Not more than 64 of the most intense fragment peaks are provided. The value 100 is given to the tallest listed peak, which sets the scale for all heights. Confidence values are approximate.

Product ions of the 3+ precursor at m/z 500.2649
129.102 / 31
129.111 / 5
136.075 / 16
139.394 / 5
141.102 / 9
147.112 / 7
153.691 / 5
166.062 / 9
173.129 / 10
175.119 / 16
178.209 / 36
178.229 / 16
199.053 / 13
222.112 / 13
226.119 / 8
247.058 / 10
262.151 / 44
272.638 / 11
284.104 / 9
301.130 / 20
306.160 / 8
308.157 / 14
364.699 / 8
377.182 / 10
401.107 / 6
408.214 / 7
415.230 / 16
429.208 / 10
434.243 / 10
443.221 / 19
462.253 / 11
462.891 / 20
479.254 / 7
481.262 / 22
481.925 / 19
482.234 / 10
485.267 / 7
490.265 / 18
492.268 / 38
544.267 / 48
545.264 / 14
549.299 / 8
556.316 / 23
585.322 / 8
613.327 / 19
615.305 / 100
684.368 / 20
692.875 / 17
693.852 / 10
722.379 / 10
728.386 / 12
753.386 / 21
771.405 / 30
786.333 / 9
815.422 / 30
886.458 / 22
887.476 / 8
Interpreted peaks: y1 +R (175.119) | y2 +M (306.160) | y3 +H (443.221) | y3++ (222.112) | y4 +T (544.267) | y4++ (272.638) | y5 +A (615.305) | y5++ (308.157) | y6 +I (728.386) | y6++ (364.699) | y7 +S (815.422) | y7++ (408.214) | y8 +A (886.458) | y9++ +A (479.254) | b3 +K[GG]GE (429.208) | b5 +IA (613.327) | b6 +A (684.368) | b7 +S (771.405) | b7-H2O (753.386)
Interpretation: K[GG]GEIAASIATHMR
Reliability: almost certain, 99%
PTMs: a diglycine remnant of ubiquitin on K1 | Calculated monoisotopic mass: 1497.7722 Da | Precursor error: +0.4 ppm | Matched intensity: 43% | Backbone bonds with an ion: 10 of 12 | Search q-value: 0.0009 | From protein: Protein SCO1 homolog, mitochondrial (SCO1, O75880) | Residues: 283-295 | Taxon: Homo sapiens

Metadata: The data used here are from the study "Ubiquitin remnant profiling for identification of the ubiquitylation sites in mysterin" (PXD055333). In terms of species, the sample is from Homo sapiens. Proteins were proteolysed with trypsin. Mass spectrometer: Orbitrap Fusion Lumos. Fragmentation method: HCD.